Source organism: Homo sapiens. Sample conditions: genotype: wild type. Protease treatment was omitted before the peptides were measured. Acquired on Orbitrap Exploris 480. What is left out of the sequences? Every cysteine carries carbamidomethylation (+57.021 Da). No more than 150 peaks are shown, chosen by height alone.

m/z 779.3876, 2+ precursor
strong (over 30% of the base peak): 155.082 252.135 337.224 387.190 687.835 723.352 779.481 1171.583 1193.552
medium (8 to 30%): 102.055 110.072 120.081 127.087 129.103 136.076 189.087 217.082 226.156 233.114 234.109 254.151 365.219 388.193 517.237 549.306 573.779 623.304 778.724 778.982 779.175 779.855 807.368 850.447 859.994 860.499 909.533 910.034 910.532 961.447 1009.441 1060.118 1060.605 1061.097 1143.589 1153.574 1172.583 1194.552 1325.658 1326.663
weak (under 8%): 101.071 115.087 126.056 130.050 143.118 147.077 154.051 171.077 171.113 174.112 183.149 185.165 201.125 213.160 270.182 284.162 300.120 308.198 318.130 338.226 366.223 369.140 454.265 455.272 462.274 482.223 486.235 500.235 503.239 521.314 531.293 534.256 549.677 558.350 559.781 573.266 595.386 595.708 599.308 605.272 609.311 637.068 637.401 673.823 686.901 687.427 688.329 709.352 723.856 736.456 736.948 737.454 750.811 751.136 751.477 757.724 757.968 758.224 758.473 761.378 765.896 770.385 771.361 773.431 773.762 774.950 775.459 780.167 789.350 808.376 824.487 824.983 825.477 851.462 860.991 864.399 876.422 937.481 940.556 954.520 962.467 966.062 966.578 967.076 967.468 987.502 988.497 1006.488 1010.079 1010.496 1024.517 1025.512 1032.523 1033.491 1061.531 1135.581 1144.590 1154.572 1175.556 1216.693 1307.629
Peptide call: GPPIPSPGFSSFPGVD
Conf.: almost certain
Modified residues: none
Elemental formula: C73H104N16O22
Explained intensity: 39%
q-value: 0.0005
Protein match: Olfactomedin-4 (OLFM4, Q6UX06)
Residues: 26-41
Neutral mass: 1556.761 Da
Annotation: y2 +VD at 233.114 | y4 +PG at 387.190 | y5 +F at 534.256 | y12 at 1193.552 | b2 +GP at 155.082 | b3 +P at 252.135 | b4 +I at 365.219 | b5 +P at 462.274 | b6 +S at 549.306 | b9 +PGF at 850.447 | b10 +S at 937.481 | b11 +S at 1024.517 | b12 +F at 1171.583 | b14 +PG at 1325.658 | b6-H2O at 531.293 | b12-H2O at 1153.574 | a2 at 127.087 | a4 at 337.224 | a6 at 521.314 | a12 at 1143.589 | precursor-H2O(2+) at 770.385 | int. PGV at 254.151 | int. PPI at 308.198 | int. PSPGF at 486.235 | int. PSPGFS at 573.266 | Imm-F at 120.081 | a4 13C at 338.226 | b4 13C at 366.223 | y4 13C at 388.193 | b11 13C at 1025.512 | a12 13C at 1144.590 | b12-H2O 13C at 1154.572 | b12 13C at 1172.583 | y12 13C at 1194.552 | b14 13C at 1326.663